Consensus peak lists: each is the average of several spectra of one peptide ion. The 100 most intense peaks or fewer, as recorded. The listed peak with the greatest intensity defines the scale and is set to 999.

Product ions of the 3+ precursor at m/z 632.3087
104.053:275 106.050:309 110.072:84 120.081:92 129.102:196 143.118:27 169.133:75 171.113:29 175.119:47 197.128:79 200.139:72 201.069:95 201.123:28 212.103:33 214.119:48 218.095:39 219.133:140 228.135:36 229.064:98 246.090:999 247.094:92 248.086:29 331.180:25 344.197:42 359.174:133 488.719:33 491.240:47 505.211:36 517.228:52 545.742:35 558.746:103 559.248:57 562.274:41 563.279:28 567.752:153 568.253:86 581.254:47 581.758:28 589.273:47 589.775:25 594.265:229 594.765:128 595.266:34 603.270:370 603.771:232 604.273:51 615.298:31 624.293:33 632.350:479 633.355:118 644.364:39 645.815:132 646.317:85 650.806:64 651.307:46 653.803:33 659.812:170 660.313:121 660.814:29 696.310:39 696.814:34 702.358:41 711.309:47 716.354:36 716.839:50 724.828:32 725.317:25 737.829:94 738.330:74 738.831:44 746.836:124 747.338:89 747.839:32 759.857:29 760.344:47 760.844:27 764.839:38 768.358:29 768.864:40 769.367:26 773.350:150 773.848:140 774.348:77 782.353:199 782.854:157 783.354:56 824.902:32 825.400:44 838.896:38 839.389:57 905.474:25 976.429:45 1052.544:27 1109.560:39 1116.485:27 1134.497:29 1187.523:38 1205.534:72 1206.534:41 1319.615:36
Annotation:
  104.053 immonium M
  106.050 y1
  110.072 immonium H
  120.081 immonium F
  169.133 int PV-CO
  197.128 int PV
  200.139 int NI-CO
  201.123 y2-H2O
  218.095 a2
  219.133 y2
  228.135 int NI
  229.064 b2-NH3
  246.090 b2
  247.094 b2 isotope
  331.180 a3
  344.197 int PVF
  359.174 b3
  696.310 b12^2
  696.814 b12^2 isotope
  702.358 b6
  711.309 int PVFHDD
  737.829 b13-H2O^2
  738.330 b13-H2O^2 isotope
  738.831 b13-H2O^2 2nd isotope
  746.836 b13^2
  747.338 b13^2 isotope
  747.839 b13^2 2nd isotope
  759.857 y14-H2O^2
  768.864 y14^2
  769.367 y14^2 isotope
  773.350 b14-H2O^2
  773.848 b14-H2O^2 isotope
  774.348 b14-H2O^2 2nd isotope
  782.353 b14^2
  782.854 b14^2 isotope
  783.354 b14^2 2nd isotope
  838.896 b15^2
  839.389 b15^2 isotope
Leading candidate: MNIPVFHDDQHGTAIIS (confidence 99%)
Calculated monoisotopic mass: 1893.9043 Da | Intensity explained: 48% | Species: Escherichia coli

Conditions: Sample: Escherichia coli. Ions fragmented via HCD.